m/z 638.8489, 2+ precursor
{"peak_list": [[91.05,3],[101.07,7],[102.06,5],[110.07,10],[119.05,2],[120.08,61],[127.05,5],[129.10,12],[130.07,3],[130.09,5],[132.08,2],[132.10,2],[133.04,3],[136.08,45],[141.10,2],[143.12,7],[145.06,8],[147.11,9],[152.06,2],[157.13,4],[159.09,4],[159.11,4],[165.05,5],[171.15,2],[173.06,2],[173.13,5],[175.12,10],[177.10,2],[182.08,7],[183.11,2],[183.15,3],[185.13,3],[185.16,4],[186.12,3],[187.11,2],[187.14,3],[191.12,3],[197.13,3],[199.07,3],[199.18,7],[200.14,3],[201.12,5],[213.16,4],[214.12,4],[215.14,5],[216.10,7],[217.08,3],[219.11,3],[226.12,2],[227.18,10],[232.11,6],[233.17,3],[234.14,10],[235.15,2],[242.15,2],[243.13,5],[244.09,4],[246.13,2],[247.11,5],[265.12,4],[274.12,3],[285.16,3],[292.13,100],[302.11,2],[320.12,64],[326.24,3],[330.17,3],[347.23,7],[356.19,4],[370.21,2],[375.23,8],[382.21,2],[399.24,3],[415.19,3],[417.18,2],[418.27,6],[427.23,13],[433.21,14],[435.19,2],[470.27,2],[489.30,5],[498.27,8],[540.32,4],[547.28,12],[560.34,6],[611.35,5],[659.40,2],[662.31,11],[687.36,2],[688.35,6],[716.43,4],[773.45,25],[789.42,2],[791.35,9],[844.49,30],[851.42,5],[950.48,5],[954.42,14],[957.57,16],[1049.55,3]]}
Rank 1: (cam)-DFLAGGIAAAVSK
How sure: low
Other candidates: D(cam)FLAGGIAAAVSK (very low)
The doubt is over which residue is modified.
Protein match: ADP/ATP translocase 1 (Slc25a4, P48962) | Species: Mus musculus
Ion assignments for the leading candidate: 120.08 -> Imm-F, 129.10 -> y1-H2O, 130.09 -> y1-NH3, 145.06 -> a1, 147.11 -> y1, 157.13 -> int. LA-CO, 159.11 -> int. VS-CO, 173.06 -> b1, 185.13 -> int. LA, 187.11 -> int. VS, 214.12 -> int. AAA, 234.14 -> y2, 235.15 -> y2 M+1, 242.15 -> int. LAG, 292.13 -> a2, 302.11 -> b2-H2O, 320.12 -> b2, 415.19 -> b3-H2O, 433.21 -> b3, 659.40 -> y7, 716.43 -> y8, 773.45 -> y9, 844.49 -> y10, 957.57 -> y11

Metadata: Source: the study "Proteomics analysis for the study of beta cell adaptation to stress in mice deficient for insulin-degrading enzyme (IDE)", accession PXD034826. Sample species: Mus musculus. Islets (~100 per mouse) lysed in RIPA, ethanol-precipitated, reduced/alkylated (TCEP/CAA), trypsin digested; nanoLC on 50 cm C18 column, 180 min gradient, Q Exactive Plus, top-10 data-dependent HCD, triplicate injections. Enzyme: trypsin. The software merged each recognised isotope cluster into one peak at charge 1.